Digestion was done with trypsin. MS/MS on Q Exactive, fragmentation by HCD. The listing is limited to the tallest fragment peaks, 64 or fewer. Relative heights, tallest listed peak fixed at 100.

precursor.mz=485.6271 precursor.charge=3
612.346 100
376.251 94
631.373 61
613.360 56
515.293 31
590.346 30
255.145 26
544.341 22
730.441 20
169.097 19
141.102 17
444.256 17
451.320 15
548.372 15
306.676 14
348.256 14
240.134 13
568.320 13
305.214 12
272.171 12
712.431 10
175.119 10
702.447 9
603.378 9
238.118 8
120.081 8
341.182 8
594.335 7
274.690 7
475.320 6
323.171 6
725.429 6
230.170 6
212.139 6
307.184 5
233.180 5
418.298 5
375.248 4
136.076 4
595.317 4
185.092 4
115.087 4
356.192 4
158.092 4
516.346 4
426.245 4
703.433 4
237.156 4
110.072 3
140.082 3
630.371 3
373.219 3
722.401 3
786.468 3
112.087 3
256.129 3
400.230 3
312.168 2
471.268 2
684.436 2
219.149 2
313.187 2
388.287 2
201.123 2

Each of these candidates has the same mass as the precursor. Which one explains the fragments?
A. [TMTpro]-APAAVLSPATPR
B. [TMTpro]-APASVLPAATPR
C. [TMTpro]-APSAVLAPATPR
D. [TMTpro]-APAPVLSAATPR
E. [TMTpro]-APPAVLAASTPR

The answer is B.

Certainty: 0.99
Assigned peaks: y(1) at 175.119 | y(2) at 272.171 | y(3) at 373.219 | y(4) at 444.256 | y(5) at 515.293 | y(6) at 612.346 | y(6)^2+ at 306.676 | y(7) at 725.429 | b(1) at 376.251 | b(3) at 544.341 | b(4) at 631.373 | b(5) at 730.441 | y(1)-NH3 at 158.092 | y(2)-NH3 at 255.145 | y(3)-NH3 at 356.192 | y(4)-H2O at 426.245 | y(6)-H2O at 594.335 | y(6)-NH3 at 595.317 | b(4)-H2O at 613.360 | b(5)-H2O at 712.431 | a(1) at 348.256 | a(3) at 516.346 | a(4) at 603.378 | a(5) at 702.447 | internal PA-CO at 141.102 | internal PA at 169.097 | internal PAS-H2O at 238.118 | internal PAA at 240.134 | internal PAS at 256.129 | internal PAAT at 341.182 | immonium R-NH3 at 112.087 | intact tag at 305.214